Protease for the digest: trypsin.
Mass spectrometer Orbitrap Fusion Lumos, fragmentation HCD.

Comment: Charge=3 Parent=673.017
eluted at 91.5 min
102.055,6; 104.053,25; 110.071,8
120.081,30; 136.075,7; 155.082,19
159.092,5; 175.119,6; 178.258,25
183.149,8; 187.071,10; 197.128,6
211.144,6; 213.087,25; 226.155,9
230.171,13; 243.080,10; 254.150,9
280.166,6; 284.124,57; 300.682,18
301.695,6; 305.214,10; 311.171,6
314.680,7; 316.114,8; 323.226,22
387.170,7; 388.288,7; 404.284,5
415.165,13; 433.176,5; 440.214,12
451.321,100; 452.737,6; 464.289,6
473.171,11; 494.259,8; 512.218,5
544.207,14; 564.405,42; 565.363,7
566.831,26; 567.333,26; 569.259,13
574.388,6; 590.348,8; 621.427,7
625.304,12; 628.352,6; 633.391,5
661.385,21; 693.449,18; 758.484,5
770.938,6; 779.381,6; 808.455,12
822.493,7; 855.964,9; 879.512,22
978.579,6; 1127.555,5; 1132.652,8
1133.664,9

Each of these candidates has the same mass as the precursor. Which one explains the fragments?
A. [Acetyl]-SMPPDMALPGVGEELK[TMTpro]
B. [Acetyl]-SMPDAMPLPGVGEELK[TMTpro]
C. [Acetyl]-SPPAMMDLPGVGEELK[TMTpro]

Candidate B. Matched ions (b and y): 8 for A, 10 for B and 8 for C.

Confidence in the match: near certain
Peaks accounted for: y1+ (451.321), y2+ (564.405), y3+ (693.449), y4+ (822.493), y5+ (879.512), y6+ (978.579), y8+ (1132.652), y8++ (566.831), b4+ (473.171), b5+ (544.207), b2-H2O+ (243.080), a1+ (102.055), int PGV (254.150), int PDA (284.124), int PGVG (311.171), int GEE (316.114), int MPDA (415.165), int PGVGE (440.214), int PLPGV (464.289), int PDAMP (512.218), int PGVGEE (569.259), int PDAMPL (625.304), M immonium (104.053), tag ion (305.214), y8++ M+1 (567.333), y8+ M+1 (1133.664)